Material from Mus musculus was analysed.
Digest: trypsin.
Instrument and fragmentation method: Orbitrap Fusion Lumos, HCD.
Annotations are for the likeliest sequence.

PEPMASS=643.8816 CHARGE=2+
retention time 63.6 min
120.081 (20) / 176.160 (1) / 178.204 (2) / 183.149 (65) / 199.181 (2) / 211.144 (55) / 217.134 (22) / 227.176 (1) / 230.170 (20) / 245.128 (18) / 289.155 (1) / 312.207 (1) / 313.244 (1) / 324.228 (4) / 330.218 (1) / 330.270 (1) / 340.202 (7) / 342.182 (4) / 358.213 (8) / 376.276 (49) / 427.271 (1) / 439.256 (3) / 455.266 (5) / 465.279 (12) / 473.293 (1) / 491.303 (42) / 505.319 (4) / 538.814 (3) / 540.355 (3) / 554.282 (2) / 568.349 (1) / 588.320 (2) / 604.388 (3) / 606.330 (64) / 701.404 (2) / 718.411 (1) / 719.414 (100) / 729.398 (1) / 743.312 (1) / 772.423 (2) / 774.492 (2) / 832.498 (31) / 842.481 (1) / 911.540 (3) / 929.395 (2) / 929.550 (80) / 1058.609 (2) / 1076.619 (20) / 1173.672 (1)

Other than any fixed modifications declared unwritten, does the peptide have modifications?
Yes. What should be reported: a TMT 6/10/11-plex tag on K9.

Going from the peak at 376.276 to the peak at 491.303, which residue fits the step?
Difference 115.027, in line with aspartate (D) (residue mass 115.027).

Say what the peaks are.
y(1)+ +K[TMT6plex] = 376.276; y(2)+ +D = 491.303; y(3)+ +D = 606.330; y(4)+ +I = 719.414; y(5)+ +I = 832.498; y(6)+ +P = 929.550; y(6)++ = 465.279; y(7)+ +F = 1076.619; y(7)++ = 538.814; y(8)+ +P = 1173.672; b(2)+ +LP = 211.144; b(3)+ +F = 358.213; b(4)+ +P = 455.266; b(5)+ +I = 568.349; y(2)-H2O+ = 473.293; y(3)-H2O+ = 588.320; y(4)-H2O+ = 701.404; y(6)-H2O+ = 911.540; y(7)-H2O+ = 1058.609; b(3)-H2O+ = 340.202; a(2)+ = 183.149; a(3)+ = 330.218; a(4)+ = 427.271; a(5)+ = 540.355; int II-CO = 199.181; int PF-CO = 217.134; int II = 227.176; int PF = 245.128; int PII = 324.228; int PFP = 342.182; int PIID = 439.256; int PIIDD = 554.282; imm F = 120.081; intact tag = 230.170

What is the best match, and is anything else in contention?
LPFPIIDDK[TMT6plex]
ID confidence: very high

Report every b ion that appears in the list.
b2, b3, b4 and b5.